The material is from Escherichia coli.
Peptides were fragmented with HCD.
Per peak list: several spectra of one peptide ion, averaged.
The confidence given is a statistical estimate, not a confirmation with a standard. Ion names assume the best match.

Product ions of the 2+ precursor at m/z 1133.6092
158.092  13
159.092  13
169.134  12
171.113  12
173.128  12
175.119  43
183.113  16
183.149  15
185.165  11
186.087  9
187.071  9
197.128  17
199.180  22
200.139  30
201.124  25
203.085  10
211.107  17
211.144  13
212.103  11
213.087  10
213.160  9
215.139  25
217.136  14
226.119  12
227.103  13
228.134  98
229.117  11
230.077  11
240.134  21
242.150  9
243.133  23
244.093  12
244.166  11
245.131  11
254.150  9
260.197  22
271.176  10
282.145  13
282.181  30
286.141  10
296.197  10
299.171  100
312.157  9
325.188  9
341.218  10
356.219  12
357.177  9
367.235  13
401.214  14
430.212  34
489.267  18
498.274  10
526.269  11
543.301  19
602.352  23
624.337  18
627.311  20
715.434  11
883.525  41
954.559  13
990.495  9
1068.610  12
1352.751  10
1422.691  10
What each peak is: 260.197: y(2) | 489.267: y(4) | 602.352: y(5) | 715.434: y(6) | 883.525: y(8) | 954.559: y(9) | 1068.610: y(10) | 1352.751: y(13) | 228.134: b(2) | 299.171: b(3) | 430.212: b(4) | 543.301: b(5) | 211.107: b(2)-NH3 | 282.145: b(3)-NH3 | 526.269: b(5)-NH3 | 200.139: a(2) | 271.176: a(3) | 158.092: int. NA-CO | 186.087: int. NA | 187.071: int. EG | 201.124: int. DI-CO | 203.085: int. AM | 215.139: int. IE-CO | 217.136: int. ML-CO | 229.117: int. DI | 230.077: int. ND | 240.134: int. APA | 243.133: int. IE | 245.131: int. ML | 282.181: int. PAI | 341.218: int. ILN | 356.219: int. LIE | 624.337: int. PAILND
Leading candidate: NLAMLIEEGNLNAPAILNDIK [confident]
Formula: C99H168N26O32S | Theoretical neutral mass: 2265.2039 Da | Matched intensity: 64% | Bond coverage: 12 of 20